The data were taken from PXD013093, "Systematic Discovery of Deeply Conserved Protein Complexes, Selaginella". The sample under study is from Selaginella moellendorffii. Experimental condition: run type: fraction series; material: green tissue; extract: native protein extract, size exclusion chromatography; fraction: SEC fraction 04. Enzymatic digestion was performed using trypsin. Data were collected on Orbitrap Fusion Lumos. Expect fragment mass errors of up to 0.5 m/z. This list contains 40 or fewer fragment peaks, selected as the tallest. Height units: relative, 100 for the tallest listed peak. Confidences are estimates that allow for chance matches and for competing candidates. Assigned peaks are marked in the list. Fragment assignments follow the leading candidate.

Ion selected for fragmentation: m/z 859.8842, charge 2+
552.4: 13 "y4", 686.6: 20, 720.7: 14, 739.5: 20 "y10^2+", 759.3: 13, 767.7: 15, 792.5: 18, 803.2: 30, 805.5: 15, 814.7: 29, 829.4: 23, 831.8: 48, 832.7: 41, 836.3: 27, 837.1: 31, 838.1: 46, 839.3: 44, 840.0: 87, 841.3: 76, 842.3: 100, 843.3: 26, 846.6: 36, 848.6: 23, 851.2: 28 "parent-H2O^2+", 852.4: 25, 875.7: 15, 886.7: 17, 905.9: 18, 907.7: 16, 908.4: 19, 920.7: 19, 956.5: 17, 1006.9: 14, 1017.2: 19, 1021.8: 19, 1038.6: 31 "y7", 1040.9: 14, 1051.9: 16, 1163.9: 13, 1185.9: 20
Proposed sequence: AGIYEFWNWFDDR
Posterior probability: 0.90
Modified residues: none
Molecular formula: C83H103N19O22
Error: +0.8 ppm
Observed mass: 1717.754 Da
Stretches of unproven order: A1-I3, Y4-F6, W7-W9, F10-R13